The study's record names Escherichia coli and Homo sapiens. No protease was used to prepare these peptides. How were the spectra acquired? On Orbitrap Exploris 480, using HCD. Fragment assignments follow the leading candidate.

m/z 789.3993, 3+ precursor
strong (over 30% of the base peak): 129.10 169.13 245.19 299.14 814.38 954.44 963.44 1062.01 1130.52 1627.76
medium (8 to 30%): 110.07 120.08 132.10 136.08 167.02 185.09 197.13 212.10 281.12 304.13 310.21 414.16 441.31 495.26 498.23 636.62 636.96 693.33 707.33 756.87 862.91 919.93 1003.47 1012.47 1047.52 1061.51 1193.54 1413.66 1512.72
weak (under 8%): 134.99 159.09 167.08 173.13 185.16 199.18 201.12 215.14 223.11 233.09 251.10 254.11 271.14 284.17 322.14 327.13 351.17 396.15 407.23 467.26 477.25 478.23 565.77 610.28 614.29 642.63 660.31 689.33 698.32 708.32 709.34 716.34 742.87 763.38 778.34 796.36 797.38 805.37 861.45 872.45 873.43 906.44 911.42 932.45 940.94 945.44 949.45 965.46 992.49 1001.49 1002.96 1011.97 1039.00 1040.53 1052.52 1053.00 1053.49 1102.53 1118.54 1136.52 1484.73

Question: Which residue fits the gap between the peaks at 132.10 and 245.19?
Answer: Gap: 113.09 | Match: leucine or isoleucine (L/I) | Residue mass: 113.08

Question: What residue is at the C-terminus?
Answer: L/I, leucine or isoleucine.

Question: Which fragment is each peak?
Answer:
110.07: Imm-H
132.10: y1
136.08: Imm-Y
159.09: Imm-W
167.08: int. SP-18
169.13: int. PV-28
185.09: int. SP
197.13: int. PV
212.10: int. PN
223.11: a2
233.09: b2-18
245.19: y2
251.10: b2
281.12: int. PNS-18
299.14: int. PNS
304.13: b3-18
310.21: int. PVL
322.14: b3
327.13: int. DPN
414.16: int. DPNS
441.31: y4
495.26: int. PNSPV
498.23: int. PWVD
565.77: b10^2
614.29: b11^2
698.32: b7-18
707.33: b12^2
716.34: b7
756.87: b13^2
805.37: b14-18^2
814.38: b14^2
862.91: b15^2
872.45: b8
911.42: b16-17^2
919.93: b16^2
954.44: b17-18^2
963.44: b17^2
1001.49: b9
1002.96: b18-18^2
1011.97: b18^2
1012.47: b18^2 M+1
1061.51: b19^2
1062.01: b19^2 M+1
1102.53: a10
1130.52: b10
1413.66: b12
1484.73: a13
1512.72: b13
1627.76: b14

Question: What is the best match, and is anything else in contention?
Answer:
1. YSALGSHREEPWVDPNSPVLL | 99%

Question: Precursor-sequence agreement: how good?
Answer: The theoretical m/z is 789.3974, which gives an error of +2.5 ppm.